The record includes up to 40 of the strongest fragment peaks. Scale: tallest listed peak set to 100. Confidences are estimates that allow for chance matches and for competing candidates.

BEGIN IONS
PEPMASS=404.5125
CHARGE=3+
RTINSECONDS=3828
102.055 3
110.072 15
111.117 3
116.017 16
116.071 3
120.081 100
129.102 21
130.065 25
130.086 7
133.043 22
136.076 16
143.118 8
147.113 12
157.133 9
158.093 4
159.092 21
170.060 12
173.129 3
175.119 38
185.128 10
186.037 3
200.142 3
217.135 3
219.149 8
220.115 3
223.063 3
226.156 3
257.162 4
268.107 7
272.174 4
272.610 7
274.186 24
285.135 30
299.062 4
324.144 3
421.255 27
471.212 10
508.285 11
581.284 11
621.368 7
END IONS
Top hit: FHWC[Carbamidomethyl]C[Carbamidomethyl]FVR
Probability correct: 0.99
Not ruled out: none
Modified residues: carbamidomethylation on C4 and carbamidomethylation on C5 | Monoisotopic mass: 1210.5164 Da | Mass error: -0.6 ppm | Matched intensity: 59% | Bond coverage: 6 of 7 | Protein's organism: Homo sapiens
Fragment annotation: 110.072: imm. H, 120.081: imm. F, 133.043: imm. C(cam), 158.093: y1-NH3, 159.092: imm. W, 175.119: y1, 257.162: y2-NH3, 274.186: y2, 285.135: b2, 324.144: int. HW, 421.255: y3, 471.212: b3, 581.284: y4

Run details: The sample under study is from Homo sapiens. Experimental condition: material: colon tissue; method: LC-MS/MS, Q Exactive HF. Digestion was done with trypsin. For these spectra the fragmentation method was HCD.